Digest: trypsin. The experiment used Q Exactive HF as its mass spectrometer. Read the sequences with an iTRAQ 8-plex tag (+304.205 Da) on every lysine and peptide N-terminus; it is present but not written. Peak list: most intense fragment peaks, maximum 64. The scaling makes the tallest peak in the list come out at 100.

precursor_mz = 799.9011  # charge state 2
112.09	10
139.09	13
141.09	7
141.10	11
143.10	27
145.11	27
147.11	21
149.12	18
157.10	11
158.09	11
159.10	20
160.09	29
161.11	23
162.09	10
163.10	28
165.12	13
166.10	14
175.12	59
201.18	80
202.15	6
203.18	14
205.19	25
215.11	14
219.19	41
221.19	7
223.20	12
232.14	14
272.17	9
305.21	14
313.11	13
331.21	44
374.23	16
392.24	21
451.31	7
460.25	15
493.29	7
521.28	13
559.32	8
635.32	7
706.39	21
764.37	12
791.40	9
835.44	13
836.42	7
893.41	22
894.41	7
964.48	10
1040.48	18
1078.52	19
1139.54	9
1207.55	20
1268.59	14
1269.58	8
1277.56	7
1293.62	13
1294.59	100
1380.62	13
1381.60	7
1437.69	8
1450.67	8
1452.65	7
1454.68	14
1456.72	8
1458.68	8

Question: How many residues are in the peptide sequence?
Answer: A total of 11 residues.

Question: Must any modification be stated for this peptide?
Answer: No modifications to list.

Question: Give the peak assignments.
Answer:
y1 175.12
y3 331.21
b5 893.41
b1 392.24
y6 706.39
y10 1207.55
y9 1078.52
b6 1040.48
y4 460.25
y2 232.14
b8 1268.59
y2-NH3 215.11
tag ion 305.21
b2 521.28
y7 835.44
b4 764.37
y1-NH3 158.09
y8 964.48
imm R-NH3 112.09
precursor-NH3++ 791.40
b7 1139.54
y5 559.32
b3 635.32
a2 493.29

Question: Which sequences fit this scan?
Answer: SENEEFVEVGR
Confidence in the match: almost certain